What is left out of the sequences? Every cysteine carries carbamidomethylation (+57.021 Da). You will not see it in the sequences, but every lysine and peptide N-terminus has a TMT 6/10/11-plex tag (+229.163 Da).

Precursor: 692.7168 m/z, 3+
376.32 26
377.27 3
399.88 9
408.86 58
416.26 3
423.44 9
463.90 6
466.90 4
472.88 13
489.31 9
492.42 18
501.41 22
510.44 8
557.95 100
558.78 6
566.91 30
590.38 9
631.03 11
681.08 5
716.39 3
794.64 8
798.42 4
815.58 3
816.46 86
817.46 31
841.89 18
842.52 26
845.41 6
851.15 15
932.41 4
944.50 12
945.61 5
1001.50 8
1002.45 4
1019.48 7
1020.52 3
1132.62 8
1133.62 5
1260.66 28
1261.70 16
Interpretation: MQQVESSLQPETLK (confidence 0.98)
Modified residues: only the fixed ones
Formula: C84[13C]8H156N20[15N]2O29S
Intensity explained: 88%
Bond coverage: 9 of 13
Neutral mass: 2075.129 Da
Stretches of unproven order: M1-V4, P10-E11
Peak assignments:
b8-H2O++: 557.95
y5: 816.46
y5++: 408.86
y5 isotope: 817.46
b8++: 566.91
b9: 1260.66
y1: 376.32
b7-H2O++: 501.41
b13-H2O++: 841.89
b9 isotope: 1261.70
b13++: 851.15
y6++: 472.88
y6: 944.50
b9++: 631.03
y3: 590.38
y2: 489.31
b5++: 423.44
y12++ or b12++: 794.64
b7-H2O: 1001.50
b7++: 510.44
b8: 1132.62
b7: 1019.48
b5: 845.41
y6 isotope: 945.61
b8 isotope: 1133.62
y10++: 681.08
y5-H2O: 798.42
b6: 932.41
b7 isotope: 1020.52
y1 isotope: 377.27
b4: 716.39

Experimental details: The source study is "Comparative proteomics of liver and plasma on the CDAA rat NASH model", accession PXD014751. Taxonomy: Rattus norvegicus. Sample conditions: strain: Han Wistar (RjHan:WI); time: 12 weeks on diet; diet: CDAA and CSAA animals mixed in one TMT plex. The digestion used trypsin. Acquisition: CID on Orbitrap Fusion Lumos. Fragments were measured at unit resolution, so match them within 0.5 m/z.